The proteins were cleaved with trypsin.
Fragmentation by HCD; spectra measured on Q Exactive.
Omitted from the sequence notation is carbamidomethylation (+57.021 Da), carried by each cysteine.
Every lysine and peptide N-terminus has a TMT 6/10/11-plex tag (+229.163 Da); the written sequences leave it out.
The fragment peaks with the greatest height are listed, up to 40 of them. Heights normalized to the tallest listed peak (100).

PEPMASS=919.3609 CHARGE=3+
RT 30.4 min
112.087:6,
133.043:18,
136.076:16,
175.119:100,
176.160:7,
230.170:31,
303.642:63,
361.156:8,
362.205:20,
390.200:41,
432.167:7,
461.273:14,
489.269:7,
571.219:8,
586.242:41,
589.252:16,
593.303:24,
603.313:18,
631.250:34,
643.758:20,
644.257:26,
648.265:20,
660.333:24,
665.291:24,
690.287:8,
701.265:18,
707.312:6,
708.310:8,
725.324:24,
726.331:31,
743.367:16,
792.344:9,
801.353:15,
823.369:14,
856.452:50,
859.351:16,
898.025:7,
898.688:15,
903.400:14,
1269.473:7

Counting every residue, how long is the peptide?
20 residues in total.

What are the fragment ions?
y_1 +R 175.12
y_4(2+) +CRD 303.64
y_5(2+) +D 361.16
y_9(2+) 586.24
y_10(2+) +D 643.76
y_11(2+) +D 701.27
b_1 +C 390.20
b_2 +V 489.27
b_3 +N 603.31
b_4 +G 660.33
y_4-NH3 589.25
y_10-NH3 1269.47
b_5-CH4SO 743.37
b_6-CH4SO 903.40
a_1 362.21
a_2 461.27
parent-CH4SO(3+) 898.03
internal DCR 432.17
immonium R-NH3 112.09
immonium C(cam) 133.04
immonium Y 136.08
whole tag 230.17
y_10(2+)+i 644.26

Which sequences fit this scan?
CVNGM(ox)CICDDDYTGEDCRDR
Match probability: 0.99